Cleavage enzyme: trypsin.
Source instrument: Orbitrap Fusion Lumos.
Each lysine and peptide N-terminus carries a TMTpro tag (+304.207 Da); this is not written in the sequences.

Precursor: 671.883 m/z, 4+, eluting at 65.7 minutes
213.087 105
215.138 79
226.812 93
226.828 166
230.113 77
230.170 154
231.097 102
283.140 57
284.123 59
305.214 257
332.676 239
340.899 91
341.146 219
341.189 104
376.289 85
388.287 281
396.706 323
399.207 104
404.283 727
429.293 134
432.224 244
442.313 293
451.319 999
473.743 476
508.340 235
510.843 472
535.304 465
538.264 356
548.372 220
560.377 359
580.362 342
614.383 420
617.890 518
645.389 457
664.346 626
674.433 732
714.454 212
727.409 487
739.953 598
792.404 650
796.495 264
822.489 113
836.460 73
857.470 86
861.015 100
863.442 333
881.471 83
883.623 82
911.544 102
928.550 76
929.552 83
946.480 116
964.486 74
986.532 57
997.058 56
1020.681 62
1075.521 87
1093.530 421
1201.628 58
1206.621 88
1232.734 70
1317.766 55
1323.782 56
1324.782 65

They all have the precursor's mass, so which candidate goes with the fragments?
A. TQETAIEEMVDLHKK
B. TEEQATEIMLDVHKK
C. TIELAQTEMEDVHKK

Choose B, TEEQATEIMLDVHKK. Matched b and y ion counts: 9 for A, 20 for B and 8 for C.

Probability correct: 0.99
Peak labels: 451.319 -> y1+ +K, 883.623 -> y2+ +K, 442.313 -> y2++, 1020.681 -> y3+ +H, 510.843 -> y3++, 340.899 -> y3+++, 560.377 -> y4++ +V, 617.890 -> y5++ +D, 674.433 -> y6++ +L, 739.953 -> y7++ +M, 796.495 -> y8++ +I, 861.015 -> y9++ +E, 911.544 -> y10++ +T, 535.304 -> b2+ +TE, 664.346 -> b3+ +E, 792.404 -> b4+ +Q, 863.442 -> b5+ +A, 964.486 -> b6+ +T, 1093.530 -> b7+ +E, 1206.621 -> b8+ +I, 946.480 -> b6-H2O+, 1075.521 -> b7-H2O+, 213.087 -> internal TE-H2O, 231.097 -> internal TE, 305.214 -> whole tag